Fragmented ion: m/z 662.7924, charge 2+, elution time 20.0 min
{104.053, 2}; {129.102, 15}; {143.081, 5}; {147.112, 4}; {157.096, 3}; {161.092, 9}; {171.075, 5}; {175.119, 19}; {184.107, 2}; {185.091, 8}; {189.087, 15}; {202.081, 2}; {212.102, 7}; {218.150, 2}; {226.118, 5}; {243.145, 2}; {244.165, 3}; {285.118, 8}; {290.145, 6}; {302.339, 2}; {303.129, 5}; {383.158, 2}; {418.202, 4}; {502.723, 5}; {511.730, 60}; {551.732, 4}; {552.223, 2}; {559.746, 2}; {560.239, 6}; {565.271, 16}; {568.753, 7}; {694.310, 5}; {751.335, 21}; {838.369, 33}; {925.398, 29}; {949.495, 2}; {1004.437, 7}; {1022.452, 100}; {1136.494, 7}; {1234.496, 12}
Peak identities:
- y(1), 175.119
- y(2), 290.145
- y(3), 418.202
- y(4), 565.271
- y(5), 694.310
- y(6), 751.335
- y(7), 838.369
- y(8), 925.398
- y(9), 1022.452
- y(9)²⁺, 511.730
- y(10), 1136.494
- y(10)²⁺, 568.753
- b(2), 189.087
- b(3), 303.129
- y(9)-H2O, 1004.437
- y(9)-H2O²⁺, 502.723
- y(10)-H2O²⁺, 559.746
- y(10)-NH3²⁺, 560.239
- b(2)-H2O, 171.075
- b(3)-H2O, 285.118
- b(4)-NH3, 383.158
- a(2), 161.092
- int. PS-CO, 157.096
- int. NP-CO, 184.107
- int. PS, 185.091
- int. SN, 202.081
- int. NP, 212.102
Best hit: TSNPSSGEFQDR 0.99
Modifications: none; Formula: C53H81N17O23; Share of listed intensity explained: 87%; Order not fixed by the main ion series: T1-S2

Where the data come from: Proteins were cut into peptides with trypsin.